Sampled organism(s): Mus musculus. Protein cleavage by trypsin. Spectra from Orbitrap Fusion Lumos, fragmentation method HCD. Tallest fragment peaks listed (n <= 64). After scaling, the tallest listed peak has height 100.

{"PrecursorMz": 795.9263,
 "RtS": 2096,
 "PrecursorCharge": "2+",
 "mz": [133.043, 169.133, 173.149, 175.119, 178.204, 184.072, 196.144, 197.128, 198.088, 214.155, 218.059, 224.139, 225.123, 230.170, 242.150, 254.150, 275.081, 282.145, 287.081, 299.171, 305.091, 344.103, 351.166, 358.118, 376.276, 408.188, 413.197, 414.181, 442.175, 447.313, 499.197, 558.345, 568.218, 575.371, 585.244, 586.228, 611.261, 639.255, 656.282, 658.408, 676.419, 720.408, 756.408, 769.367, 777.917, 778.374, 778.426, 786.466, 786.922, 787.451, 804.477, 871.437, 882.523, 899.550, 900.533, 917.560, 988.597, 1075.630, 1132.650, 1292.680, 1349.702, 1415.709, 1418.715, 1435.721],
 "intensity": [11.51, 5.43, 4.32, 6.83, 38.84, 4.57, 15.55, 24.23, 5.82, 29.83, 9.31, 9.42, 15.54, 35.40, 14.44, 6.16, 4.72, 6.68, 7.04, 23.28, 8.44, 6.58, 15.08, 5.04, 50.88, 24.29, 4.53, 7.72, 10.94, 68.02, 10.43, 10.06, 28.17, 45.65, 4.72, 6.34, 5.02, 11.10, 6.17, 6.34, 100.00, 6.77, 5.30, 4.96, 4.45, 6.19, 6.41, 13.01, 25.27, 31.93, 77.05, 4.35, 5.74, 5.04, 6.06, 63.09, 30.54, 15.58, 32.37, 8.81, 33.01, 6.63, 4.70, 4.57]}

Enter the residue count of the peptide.
A total of 13 residues.

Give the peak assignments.
y4 = 676.419; y5 = 804.477; y2 = 447.313; y6 = 917.560; y1 = 376.276; y3 = 575.371; cleaved tag = 230.170; y11 = 1349.702; y9 = 1132.650; y5-NH3 = 787.451; y7 = 988.597; a2 = 214.155; precursor-H2O^2+ = 786.922; b3 = 299.171; y8 = 1075.630; b2-NH3 = 225.123; b2 = 242.150; y5-H2O = 786.466; immonium C(cam) = 133.043; b4-NH3 = 442.175; b5-NH3 = 499.197; y3-NH3 = 558.345; b2-H2O = 224.139; internal-GC(+57.02) = 218.059; y10 = 1292.680; internal-C(+57.02)GS = 305.091; internal-C(+57.02)GS-H2O = 287.081; b3-NH3 = 282.145; b6-NH3 = 586.228; y4-H2O = 658.408; b7-H2O = 656.282; y6-NH3 = 900.533; y6-H2O = 899.550; b8-H2O = 769.367; internal-GC(+57.02)G = 275.081; b6-H2O = 585.244

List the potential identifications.
QLGC(+57.02)GSALQTQAK(+229.16)
Probability: 99%

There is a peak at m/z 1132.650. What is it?
The peak at m/z 1132.650 is y9: the last 9 residues (GSALQTQAK), charge 1+.

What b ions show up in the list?
b2 and b3.